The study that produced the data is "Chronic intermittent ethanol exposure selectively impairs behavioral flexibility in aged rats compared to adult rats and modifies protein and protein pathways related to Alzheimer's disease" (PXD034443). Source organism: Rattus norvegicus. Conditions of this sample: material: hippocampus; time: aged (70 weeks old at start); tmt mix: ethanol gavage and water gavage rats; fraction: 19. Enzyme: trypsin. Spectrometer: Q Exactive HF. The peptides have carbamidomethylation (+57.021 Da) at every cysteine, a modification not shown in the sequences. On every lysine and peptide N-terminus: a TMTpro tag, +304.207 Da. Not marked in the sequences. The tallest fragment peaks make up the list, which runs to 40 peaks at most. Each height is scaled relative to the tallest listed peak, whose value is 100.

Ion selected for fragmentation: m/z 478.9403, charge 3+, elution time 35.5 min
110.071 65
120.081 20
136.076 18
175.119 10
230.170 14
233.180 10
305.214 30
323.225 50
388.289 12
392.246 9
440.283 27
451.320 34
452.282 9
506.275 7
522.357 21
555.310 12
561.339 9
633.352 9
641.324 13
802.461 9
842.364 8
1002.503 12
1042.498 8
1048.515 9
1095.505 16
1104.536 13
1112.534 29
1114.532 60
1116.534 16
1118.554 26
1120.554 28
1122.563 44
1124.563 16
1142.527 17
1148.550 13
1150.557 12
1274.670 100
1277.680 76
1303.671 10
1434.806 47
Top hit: no peptide assigned